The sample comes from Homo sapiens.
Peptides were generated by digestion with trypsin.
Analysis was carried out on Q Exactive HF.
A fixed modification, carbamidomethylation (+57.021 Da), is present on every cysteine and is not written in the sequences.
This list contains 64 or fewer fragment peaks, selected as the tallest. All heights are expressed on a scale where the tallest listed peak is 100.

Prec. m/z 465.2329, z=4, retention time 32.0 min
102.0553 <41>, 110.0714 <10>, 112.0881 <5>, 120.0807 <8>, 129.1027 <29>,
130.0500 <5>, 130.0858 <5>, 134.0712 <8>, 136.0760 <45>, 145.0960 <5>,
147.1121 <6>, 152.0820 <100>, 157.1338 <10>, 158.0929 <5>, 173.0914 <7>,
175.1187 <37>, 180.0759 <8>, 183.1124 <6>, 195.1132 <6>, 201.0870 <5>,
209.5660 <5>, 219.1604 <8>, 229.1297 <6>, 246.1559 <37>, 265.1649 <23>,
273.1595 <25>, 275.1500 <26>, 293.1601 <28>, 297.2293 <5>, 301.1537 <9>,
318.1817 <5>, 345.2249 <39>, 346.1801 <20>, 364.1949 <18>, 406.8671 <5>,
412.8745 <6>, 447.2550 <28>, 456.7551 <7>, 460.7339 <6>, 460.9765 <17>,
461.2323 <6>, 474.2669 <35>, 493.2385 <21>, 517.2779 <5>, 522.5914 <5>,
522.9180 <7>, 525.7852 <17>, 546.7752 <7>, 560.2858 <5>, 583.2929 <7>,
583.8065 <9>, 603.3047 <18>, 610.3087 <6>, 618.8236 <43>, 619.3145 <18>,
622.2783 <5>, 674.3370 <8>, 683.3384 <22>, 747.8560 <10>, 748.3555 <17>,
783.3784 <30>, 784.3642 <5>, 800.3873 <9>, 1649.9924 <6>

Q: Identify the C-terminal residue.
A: Arginine, written R.

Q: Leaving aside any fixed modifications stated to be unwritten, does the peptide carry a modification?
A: Yes: acetylation on the N-terminus.

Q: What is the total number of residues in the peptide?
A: Residues: 15.

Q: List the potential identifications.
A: [+42.0106]-HIAEEADRKYEEVAR
Certainty: highly likely, 85%
Other contenders: other (less likely, 15%)

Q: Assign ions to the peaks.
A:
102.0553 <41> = immonium E, 110.0714 <10> = immonium H, 112.0881 <5> = immonium R-NH3, 120.0807 <8> = none, 129.1027 <29> = none,
130.0500 <5> = none, 130.0858 <5> = none, 134.0712 <8> = none, 136.0760 <45> = immonium Y, 145.0960 <5> = none,
147.1121 <6> = none, 152.0820 <100> = a1, 157.1338 <10> = none, 158.0929 <5> = y1-NH3, 173.0914 <7> = internal-AE-CO,
175.1187 <37> = y1, 180.0759 <8> = b1, 183.1124 <6> = none, 195.1132 <6> = none, 201.0870 <5> = internal-AE,
209.5660 <5> = none, 219.1604 <8> = none, 229.1297 <6> = y2-NH3, 246.1559 <37> = y2, 265.1649 <23> = a2,
273.1595 <25> = none, 275.1500 <26> = b2-H2O, 293.1601 <28> = b2, 297.2293 <5> = none, 301.1537 <9> = none,
318.1817 <5> = none, 345.2249 <39> = y3, 346.1801 <20> = none, 364.1949 <18> = b3, 406.8671 <5> = none,
412.8745 <6> = y10 3+, 447.2550 <28> = none, 456.7551 <7> = none, 460.7339 <6> = parent-H2O 4+, 460.9765 <17> = parent-NH3 4+,
461.2323 <6> = none, 474.2669 <35> = y4, 493.2385 <21> = b4, 517.2779 <5> = y8-NH3 2+, 522.5914 <5> = y13 3+,
522.9180 <7> = none, 525.7852 <17> = y8 2+, 546.7752 <7> = b9 2+, 560.2858 <5> = y14 3+, 583.2929 <7> = y9 2+,
583.8065 <9> = none, 603.3047 <18> = y5, 610.3087 <6> = y10-NH3 2+, 618.8236 <43> = y10 2+, 619.3145 <18> = none,
622.2783 <5> = b5, 674.3370 <8> = y11-H2O 2+, 683.3384 <22> = y11 2+, 747.8560 <10> = y12 2+, 748.3555 <17> = y6-H2O,
783.3784 <30> = y13 2+, 784.3642 <5> = none, 800.3873 <9> = none, 1649.9924 <6> = none